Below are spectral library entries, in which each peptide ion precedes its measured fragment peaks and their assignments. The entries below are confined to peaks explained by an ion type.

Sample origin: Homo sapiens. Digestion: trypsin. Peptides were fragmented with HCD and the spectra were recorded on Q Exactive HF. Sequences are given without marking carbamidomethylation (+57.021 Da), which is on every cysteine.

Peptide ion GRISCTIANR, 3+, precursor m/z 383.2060
* 133.0435 -> 6 <Imm-C(cam)>
* 158.0933 -> 6 <y(1)-NH3>
* 175.1198 -> 32 <y(1)>
* 186.0880 -> 5 <int AN>
* 197.1040 -> 7 <b(2)-NH3>
* 214.1303 -> 6 <b(2)>
* 272.1360 -> 8 <y(2)-NH3>
* 289.1624 -> 11 <y(2)>
* 327.2125 -> 5 <b(3)>
* 342.1901 -> 3 <y(3)-H2O>
* 343.1731 -> 6 <y(3)-NH3>
* 360.1998 -> 100 <y(3)>
* 386.2527 -> 4 <a(4)>
* 396.2358 -> 3 <b(4)-H2O>
* 414.2483 -> 16 <b(4)>
* 473.2835 -> 26 <y(4)>
* 647.3309 -> 18 <a(6)>
* 657.3137 -> 17 <b(6)-H2O>
* 675.3247 -> 16 <b(6)>
Estimated confidence: 0.99

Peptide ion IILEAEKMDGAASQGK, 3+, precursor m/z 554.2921
* 129.1028 -> 36 <y(1)-H2O>
* 130.0868 -> 6 <y(1)-NH3>
* 147.1134 -> 9 <y(1)>
* 199.1811 -> 100 <a(2)>
* 201.0880 -> 5 <int EA>
* 204.1348 -> 17 <y(2)>
* 215.1396 -> 17 <int LE-CO>
* 227.1759 -> 37 <b(2)>
* 243.1344 -> 22 <int LE>
* 314.1723 -> 12 <int LEA>
* 315.1688 -> 6 <y(3)-NH3>
* 332.1949 -> 5 <y(3)>
* 419.2268 -> 14 <y(4)>
* 443.2179 -> 15 <int LEAE>
* 490.2661 -> 10 <y(5)>
* 496.7463 -> 12 <y(10)++>
* 596.7852 -> 19 <y(12)++>
* 618.3231 -> 23 <y(7)>
* 652.3039 -> 14 <y(13)-H2O++>
* 661.3074 -> 19 <y(13)++>
* 717.8499 -> 49 <y(14)++>
* 733.3491 -> 22 <y(8)>
* 774.3898 -> 8 <y(15)++>
* 864.3906 -> 33 <y(9)>
* 992.4844 -> 15 <y(10)>
* 1121.5280 -> 6 <y(11)>
Estimated confidence: 0.99

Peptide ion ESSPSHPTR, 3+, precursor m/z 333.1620
* 147.0770 -> 9 <int SS-CO>
* 157.0974 -> 12 <int SP-CO>
* 158.0927 -> 5 <y(1)-NH3>
* 175.0720 -> 6 <int SS>
* 175.1195 -> 41 <y(1)>
* 185.0927 -> 7 <int SP>
* 187.1149 -> 18 <y(3)++>
* 197.1044 -> 6 <int SH-CO>
* 199.0719 -> 8 <b(2)-H2O>
* 207.0885 -> 5 <int SH-H2O>
* 225.0999 -> 21 <int SH>
* 232.1267 -> 21 <y(6)+++>
* 255.6444 -> 35 <y(4)++>
* 259.1403 -> 4 <y(2)-NH3>
* 276.1673 -> 17 <y(2)>
* 290.1566 -> 5 <y(5)-H2O++>
* 299.1584 -> 21 <y(5)++>
* 304.1433 -> 8 <int PSH-H2O>
* 322.1517 -> 6 <int PSH>
* 338.6814 -> 7 <y(6)-H2O++>
* 347.6853 -> 48 <y(6)++>
* 373.2205 -> 100 <y(3)>
* 391.2018 -> 11 <y(7)++>
* 426.2097 -> 12 <y(8)-NH3++>
* 510.2788 -> 23 <y(4)>
* 579.3029 -> 5 <y(5)-H2O>
* 597.3115 -> 25 <y(5)>
* 694.3601 -> 8 <y(6)>
Estimated confidence: 0.99